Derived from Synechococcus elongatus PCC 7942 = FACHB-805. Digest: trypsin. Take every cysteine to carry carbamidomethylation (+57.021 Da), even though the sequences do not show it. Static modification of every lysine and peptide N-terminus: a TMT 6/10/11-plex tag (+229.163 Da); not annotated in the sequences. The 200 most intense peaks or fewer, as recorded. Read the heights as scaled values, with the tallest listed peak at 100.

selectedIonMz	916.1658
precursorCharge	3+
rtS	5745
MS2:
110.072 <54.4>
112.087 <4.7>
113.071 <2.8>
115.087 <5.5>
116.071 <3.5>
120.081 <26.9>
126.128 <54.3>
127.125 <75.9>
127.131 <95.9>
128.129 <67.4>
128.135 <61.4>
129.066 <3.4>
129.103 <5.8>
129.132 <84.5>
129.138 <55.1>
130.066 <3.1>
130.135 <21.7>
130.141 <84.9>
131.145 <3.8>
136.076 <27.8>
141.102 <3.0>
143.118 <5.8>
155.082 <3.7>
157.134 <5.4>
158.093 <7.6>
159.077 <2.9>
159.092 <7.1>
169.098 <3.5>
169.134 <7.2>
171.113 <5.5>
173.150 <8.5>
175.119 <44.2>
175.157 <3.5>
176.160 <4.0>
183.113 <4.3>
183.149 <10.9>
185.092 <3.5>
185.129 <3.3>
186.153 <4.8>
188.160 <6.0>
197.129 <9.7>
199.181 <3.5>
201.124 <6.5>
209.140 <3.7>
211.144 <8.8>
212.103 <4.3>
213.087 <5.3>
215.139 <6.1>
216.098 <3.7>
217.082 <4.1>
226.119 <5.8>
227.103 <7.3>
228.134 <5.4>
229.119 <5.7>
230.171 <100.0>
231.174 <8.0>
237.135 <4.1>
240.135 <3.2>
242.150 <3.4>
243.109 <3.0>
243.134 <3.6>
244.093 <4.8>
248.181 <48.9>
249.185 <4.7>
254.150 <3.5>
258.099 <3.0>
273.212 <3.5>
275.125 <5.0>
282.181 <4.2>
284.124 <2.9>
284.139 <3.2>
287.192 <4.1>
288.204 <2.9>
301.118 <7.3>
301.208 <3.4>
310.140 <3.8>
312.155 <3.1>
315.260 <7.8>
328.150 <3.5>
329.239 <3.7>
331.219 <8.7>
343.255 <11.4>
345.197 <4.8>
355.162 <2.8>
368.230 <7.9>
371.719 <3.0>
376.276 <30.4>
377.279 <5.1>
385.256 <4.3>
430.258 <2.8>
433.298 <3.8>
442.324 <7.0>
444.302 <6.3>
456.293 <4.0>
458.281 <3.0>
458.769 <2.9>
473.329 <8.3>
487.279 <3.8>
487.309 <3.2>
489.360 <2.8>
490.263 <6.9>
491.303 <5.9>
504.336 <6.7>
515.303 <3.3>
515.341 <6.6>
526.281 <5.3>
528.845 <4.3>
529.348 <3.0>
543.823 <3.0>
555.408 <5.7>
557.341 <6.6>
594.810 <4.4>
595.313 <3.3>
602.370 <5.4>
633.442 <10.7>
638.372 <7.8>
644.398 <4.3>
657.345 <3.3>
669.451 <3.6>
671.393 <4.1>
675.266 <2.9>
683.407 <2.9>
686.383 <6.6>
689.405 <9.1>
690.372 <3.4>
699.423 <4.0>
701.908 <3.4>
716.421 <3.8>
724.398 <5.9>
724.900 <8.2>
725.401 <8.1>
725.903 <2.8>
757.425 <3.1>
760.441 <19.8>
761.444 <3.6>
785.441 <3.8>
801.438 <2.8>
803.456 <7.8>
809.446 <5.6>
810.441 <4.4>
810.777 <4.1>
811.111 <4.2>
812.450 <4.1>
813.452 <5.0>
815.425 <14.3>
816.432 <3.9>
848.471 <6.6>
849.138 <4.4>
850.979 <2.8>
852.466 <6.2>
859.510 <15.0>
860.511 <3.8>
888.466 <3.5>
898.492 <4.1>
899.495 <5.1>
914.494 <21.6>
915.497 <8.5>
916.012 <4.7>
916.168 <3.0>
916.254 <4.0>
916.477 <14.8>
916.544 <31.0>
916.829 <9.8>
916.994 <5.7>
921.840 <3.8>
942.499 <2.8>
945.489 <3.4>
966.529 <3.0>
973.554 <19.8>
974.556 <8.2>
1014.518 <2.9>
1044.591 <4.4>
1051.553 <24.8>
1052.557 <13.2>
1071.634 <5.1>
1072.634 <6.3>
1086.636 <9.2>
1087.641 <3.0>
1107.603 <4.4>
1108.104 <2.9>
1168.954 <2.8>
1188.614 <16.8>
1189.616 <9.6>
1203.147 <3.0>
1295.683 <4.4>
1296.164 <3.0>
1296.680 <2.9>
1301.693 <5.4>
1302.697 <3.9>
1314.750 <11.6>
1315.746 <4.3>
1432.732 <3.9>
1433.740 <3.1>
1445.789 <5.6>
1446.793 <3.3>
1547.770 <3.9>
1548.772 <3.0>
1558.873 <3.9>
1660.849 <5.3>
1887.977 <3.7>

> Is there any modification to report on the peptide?
Modifications to report: none.

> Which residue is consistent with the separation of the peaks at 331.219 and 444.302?
The two peaks differ by 113.083; this matches leucine or isoleucine (L/I), residue mass 113.084.

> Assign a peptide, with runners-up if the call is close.
TLASSAVGGILDMIHHVEETAPLR
ID confidence: 0.99
Other possibilities: none

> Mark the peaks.
ion	m/z
y1 +R	175.119
y2 +L	288.204
y3 +P	385.256
y4 +A	456.293
y5 +T	557.341
y6 +E	686.383
y7 +E	815.425
y8 +V	914.494
y9 +H	1051.553
y9^2	526.281
y10 +H	1188.614
y10^2	594.810
y11 +I	1301.693
y12 +M	1432.732
y13 +D	1547.770
y14 +L	1660.849
y17 +GGI	1887.977
b1 +T	331.219
b2 +L	444.302
b3 +A	515.341
b4 +S	602.370
b5 +S	689.405
b6 +A	760.441
b7 +V	859.510
b9 +GG	973.554
b10 +I	1086.636
b12 +LD	1314.750
b13 +M	1445.789
b14 +I	1558.873
b15^2 +H	848.471
b17^2 +HV	966.529
y1-NH3	158.093
y3-NH3	368.230
b5-H2O	671.393
p^3	916.168
int. AVG	228.134
int. APL	282.181
int. IHHV	487.279
imm H	110.072
imm R-NH3	112.087
cleaved tag	230.171
tag reporter	126.128
tag reporter	127.125
tag reporter	127.131
tag reporter	128.129
tag reporter	128.135
tag reporter	129.132
tag reporter	129.138
tag reporter	130.135
tag reporter	130.141
tag reporter	131.145
cleaved tag iso1	231.174
y10^2 iso1	595.313
b6 iso1	761.444
y7 iso1	816.432
b7 iso1	860.511
y8 iso1	915.497
b9 iso1	974.556
y9 iso1	1052.557
b10 iso1	1087.641
y10 iso1	1189.616
y11 iso1	1302.697
b12 iso1	1315.746
y12 iso1	1433.740
b13 iso1	1446.793
y13 iso1	1548.772